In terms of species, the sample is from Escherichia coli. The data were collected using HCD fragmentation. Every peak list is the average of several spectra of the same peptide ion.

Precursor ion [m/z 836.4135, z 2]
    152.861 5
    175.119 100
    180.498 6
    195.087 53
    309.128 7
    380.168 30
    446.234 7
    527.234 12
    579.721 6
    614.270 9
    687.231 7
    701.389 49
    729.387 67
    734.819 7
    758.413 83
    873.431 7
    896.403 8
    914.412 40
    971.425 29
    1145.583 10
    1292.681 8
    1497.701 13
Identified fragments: 175.119 -> y1 +R | 446.234 -> y3 +VD(cam) | 758.413 -> y6 +PSK | 873.431 -> y7 +D | 1145.583 -> y10 +SGK | 195.087 -> b2 +HG | 309.128 -> b4 +GG | 380.168 -> b5 +A | 527.234 -> b6 +F | 614.270 -> b7 +S | 914.412 -> b10 +GKD | 1497.701 -> b15 | 896.403 -> b10-H2O
Proposed peptides: {"HGGGAFSGKDPSKVD(cam)R": "tentative", "HGGGAFSGKDPSK(cam)VDR": "doubtful", "HGGGAFSGKD(cam)PSKVDR": "doubtful"}
Too few site-determining ions to place the modification firmly.
Protein's organism: Escherichia coli